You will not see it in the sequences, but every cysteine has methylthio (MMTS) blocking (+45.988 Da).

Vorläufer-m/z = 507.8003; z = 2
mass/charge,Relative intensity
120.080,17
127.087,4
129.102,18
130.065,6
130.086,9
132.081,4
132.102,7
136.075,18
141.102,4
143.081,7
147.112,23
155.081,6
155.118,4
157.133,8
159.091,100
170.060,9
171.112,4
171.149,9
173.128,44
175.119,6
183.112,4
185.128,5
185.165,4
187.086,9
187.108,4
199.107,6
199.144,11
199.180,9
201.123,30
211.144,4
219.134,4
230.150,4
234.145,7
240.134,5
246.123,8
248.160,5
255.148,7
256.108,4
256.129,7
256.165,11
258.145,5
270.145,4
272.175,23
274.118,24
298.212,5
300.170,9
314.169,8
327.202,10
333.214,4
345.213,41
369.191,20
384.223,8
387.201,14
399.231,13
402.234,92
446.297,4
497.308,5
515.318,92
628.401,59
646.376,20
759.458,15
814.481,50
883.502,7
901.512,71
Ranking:
  ISWILGPTK	99%
Chemical formula: C49H79N11O12; Theoretical neutral mass: 1013.5910 Da; Mass error: -4.8 ppm; Explained intensity: 77%; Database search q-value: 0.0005; Measured neutral mass: 1013.586 Da
Assigned peaks:
| m/z | ion |
|---|---|
| 159.091 | imm(W) |
| 515.318 | y5 |
| 402.234 | y4 |
| 901.512 | y8 |
| 628.401 | y6 |
| 814.481 | y7 |
| 173.128 | a2 |
| 345.213 | y3 |
| 201.123 | b2 |
| 274.118 | internal SW |
| 272.175 | internal WI-CO |
| 147.112 | y1 |
| 369.191 | b3-H2O |
| 129.102 | y1-H2O |
| 387.201 | b3 |
| 399.231 | y7-NH3++ |
| 327.202 | y3-H2O |
| 130.086 | y1-NH3 |
| 300.170 | internal WI |
| 384.223 | y4-H2O |
| 246.123 | internal SW-CO |
| 883.502 | y8-H2O |
| 256.129 | internal GPT |
| 155.081 | internal GP |
| 199.107 | internal PT |
| 248.160 | y2 |
| 497.308 | y5-H2O |
| 171.112 | internal LG |
| 183.112 | b2-H2O |
| 230.150 | y2-H2O |
| 127.087 | internal GP-CO |
| 256.108 | internal SW-H2O |
Likely interfering peptide: AALLAELVSK [z=2] - b2 143.081, y2 234.145, b3 256.165, y3 333.214, y4 446.297, y6 646.376, y7 759.458

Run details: Material from Marchantia polymorpha was analysed. Cleaved with trypsin. The mass spectrometer used was Orbitrap Exploris 480, with HCD as the fragmentation method.